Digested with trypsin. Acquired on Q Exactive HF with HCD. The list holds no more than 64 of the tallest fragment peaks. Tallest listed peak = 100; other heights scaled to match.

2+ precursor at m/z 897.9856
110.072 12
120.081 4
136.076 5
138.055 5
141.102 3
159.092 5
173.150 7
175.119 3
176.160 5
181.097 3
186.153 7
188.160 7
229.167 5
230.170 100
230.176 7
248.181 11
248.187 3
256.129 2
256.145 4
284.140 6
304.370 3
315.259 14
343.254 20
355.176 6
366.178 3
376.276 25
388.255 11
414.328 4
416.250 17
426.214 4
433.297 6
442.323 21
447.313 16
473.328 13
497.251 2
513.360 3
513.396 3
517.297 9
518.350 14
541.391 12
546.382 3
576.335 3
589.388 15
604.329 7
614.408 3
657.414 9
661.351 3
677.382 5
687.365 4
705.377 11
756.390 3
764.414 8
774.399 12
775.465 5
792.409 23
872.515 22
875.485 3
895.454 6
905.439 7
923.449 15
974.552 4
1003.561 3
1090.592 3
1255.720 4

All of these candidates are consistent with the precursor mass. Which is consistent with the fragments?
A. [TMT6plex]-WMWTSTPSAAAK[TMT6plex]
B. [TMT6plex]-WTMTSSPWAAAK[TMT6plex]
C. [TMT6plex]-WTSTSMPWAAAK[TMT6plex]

Answer: C, [TMT6plex]-WTSTSMPWAAAK[TMT6plex]. Counting the matched b and y ions gives 5 for A, 9 for B and 14 for C.

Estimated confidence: 0.99
Explained peaks:
230.17,whole tag
376.28,y1+
792.41,b5+
872.52,y6+
416.25,b1+
447.31,y2+
589.39,y4+
923.45,b6+
518.35,y3+
774.40,b5-H2O+
705.38,b4+
388.26,a1+
517.30,b2+
764.41,a5+
604.33,b3+
905.44,b6-H2O+
355.18,PWA internal
895.45,a6+
677.38,a4+
159.09,W immonium
775.47,y5+
687.37,b4-H2O+
426.21,PWAA internal
1090.59,y8+
1003.56,y7+
576.34,a3+
497.25,PWAAA internal